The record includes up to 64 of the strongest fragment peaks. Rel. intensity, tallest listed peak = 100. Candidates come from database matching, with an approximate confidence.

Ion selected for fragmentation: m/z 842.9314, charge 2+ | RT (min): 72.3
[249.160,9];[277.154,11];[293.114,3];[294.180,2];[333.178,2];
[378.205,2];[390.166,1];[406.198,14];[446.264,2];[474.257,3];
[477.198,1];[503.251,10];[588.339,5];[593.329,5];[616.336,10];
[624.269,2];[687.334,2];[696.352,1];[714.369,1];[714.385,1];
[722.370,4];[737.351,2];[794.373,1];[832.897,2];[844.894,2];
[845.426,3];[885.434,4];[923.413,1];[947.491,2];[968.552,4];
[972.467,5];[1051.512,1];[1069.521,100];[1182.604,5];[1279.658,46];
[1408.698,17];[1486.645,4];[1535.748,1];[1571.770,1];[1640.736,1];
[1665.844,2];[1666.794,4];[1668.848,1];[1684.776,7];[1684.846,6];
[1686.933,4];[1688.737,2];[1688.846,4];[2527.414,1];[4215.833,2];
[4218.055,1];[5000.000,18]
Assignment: IYEPIPSYEFLGEK, probability 99%
Modified residues: none
Elemental formula: C81H117N15O24
Intensity explained: 79%
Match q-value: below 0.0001
Order taken from the database: G12-K14
Assigned peaks: y9 (1069.521) | y11 (1279.658) | y12 (1408.698) | b3 (406.198) | b2 (277.154) | b5 (616.336) | b4 (503.251) | a2 (249.160) | prec (1684.846) | y10 (1182.604) | a5 (588.339) | y8 (972.467) | y5 (593.329) | y7 (885.434) | y6 (722.370) | YE internal (293.114) | PSYEFL internal (737.351) | PSYEF internal (624.269) | y3 (333.178) | y4 (446.264) | PIPSYE internal (687.334) | a3 (378.205) | y13 (1571.770) | y9-18 (1051.512) | PSYE internal (477.198) | YEP internal (390.166)

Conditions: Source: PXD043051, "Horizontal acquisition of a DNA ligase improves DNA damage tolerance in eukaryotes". The sample originates from Adineta vaga. The sample: material: whole animal soluble protein extract. Digest: trypsin. Acquired on timsTOF Pro.